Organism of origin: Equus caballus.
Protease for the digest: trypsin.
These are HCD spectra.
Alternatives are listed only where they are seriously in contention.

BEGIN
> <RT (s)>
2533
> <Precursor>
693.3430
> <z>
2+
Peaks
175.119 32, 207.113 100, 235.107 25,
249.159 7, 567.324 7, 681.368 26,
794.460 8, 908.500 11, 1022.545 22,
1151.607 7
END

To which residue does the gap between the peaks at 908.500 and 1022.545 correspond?
Observed difference: 114.045. Matching residue: asparagine (N). Residue mass: 114.043.

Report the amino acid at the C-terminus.
Arginine, i.e. R.

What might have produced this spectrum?
SFENNLNTYKR
Confidence: 99%
Could also be: nothing close

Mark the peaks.
y1 = 175.12 | a2 = 207.11 | b2 = 235.11 | y4 = 567.32 | y5 = 681.37 | y6 = 794.46 | y7 = 908.50 | y8 = 1022.55

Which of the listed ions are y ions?
y1, y4, y5, y6, y7 and y8.

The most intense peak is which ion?
mz=207.113; ion=a2; description=the first 2 residues (SF), charge 1+, minus CO